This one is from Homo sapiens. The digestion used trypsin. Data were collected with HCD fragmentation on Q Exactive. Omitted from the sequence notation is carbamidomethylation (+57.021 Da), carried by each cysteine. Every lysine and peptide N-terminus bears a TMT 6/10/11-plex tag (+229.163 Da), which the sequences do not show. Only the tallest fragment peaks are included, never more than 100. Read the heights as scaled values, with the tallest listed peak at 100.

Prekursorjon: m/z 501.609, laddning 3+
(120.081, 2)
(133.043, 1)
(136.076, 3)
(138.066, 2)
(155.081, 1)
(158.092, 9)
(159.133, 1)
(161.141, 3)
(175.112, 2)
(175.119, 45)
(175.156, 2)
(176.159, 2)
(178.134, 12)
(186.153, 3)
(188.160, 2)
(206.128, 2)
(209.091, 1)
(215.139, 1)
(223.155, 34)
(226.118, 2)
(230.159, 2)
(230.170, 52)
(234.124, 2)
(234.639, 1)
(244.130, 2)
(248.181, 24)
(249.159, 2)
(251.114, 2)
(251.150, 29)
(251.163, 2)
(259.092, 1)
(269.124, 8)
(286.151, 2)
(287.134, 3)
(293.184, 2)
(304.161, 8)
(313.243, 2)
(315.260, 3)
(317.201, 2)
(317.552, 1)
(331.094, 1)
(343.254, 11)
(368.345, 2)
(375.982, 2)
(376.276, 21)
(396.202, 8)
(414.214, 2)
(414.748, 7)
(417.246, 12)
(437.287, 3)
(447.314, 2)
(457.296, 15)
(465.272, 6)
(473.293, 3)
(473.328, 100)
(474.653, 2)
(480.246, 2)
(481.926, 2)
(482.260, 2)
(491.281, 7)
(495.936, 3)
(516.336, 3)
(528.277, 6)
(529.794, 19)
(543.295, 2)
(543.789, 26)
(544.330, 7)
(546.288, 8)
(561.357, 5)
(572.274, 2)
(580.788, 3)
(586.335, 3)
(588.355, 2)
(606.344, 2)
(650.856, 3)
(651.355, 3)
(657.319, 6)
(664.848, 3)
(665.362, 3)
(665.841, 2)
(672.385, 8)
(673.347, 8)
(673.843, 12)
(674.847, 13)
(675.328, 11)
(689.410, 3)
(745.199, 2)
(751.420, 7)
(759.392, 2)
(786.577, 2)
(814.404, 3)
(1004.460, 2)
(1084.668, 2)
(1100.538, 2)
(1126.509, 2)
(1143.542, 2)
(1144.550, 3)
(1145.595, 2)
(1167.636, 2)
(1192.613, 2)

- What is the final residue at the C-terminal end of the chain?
  Arginine, written R.

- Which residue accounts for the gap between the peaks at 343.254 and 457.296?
  The gap is 114.042, which matches asparagine (N), residue mass 114.043.

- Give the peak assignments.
  175.119 (y1+); 304.161 (y2+); 417.246 (y3+); 546.288 (y4+); 675.328 (y5+); 480.246 (y7++); 580.788 (y9++); 343.254 (b1+); 457.296 (b2+); 544.330 (b3+); 672.385 (b4+); 414.748 (b5++); 543.789 (b7++); 664.848 (b9++); 158.092 (y1-NH3+); 286.151 (y2-H2O+); 287.134 (y2-NH3+); 528.277 (y4-H2O+); 657.319 (y5-H2O+); 814.404 (y6-NH3+); 1143.542 (y9-NH3+); 572.274 (y9-NH3++); 315.260 (a1+); 516.336 (a3+); 495.936 (precursor-NH3+++); 230.170 (intact tag); 1144.550 (y9-NH3+ 13C)

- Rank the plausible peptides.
  INSQREEIER
Match probability: 99%

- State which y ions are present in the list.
  y1, y2, y3, y4, y5, y7 and y9.